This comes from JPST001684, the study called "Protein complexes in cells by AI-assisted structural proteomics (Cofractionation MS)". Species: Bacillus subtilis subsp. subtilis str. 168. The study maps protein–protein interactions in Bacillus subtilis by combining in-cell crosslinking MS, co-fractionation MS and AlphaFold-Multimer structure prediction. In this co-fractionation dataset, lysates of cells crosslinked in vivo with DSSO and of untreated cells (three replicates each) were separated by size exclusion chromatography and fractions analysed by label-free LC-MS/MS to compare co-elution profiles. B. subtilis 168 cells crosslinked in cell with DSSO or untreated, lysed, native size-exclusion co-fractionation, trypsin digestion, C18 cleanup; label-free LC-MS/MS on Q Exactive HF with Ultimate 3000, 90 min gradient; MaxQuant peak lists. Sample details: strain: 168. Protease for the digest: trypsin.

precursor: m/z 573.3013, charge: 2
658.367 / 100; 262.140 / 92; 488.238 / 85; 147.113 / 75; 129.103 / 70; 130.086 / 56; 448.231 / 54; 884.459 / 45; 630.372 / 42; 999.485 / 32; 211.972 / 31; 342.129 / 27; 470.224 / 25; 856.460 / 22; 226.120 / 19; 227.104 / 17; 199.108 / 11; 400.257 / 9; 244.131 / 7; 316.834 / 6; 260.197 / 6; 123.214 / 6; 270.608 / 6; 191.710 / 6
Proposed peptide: RYQPLPEDK
Match probability: 99%
Modified residues: none; Monoisotopic mass: 1144.5877 Da; Precursor mass error: +0.3 ppm; Explained intensity: 89%; Cleavages seen: 4 of 8; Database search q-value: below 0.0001; From protein: Uncharacterized oxidoreductase YuxG (yuxG, P40747); Position in protein: 233-241; Residues whose order the peaks leave open: R1-Q3, P4-L5, P6-E7
Peak identities:
ion	m/z
y1-H2O	129.103
y1-NH3	130.086
y1	147.113
int PE-CO	199.108
int QP	226.120
int PE	227.104
y2-H2O	244.131
y2	262.140
int PED	342.129
b3	448.231
y4-H2O	470.224
y4	488.238
a5	630.372
b5	658.367
b7	884.459
b8	999.485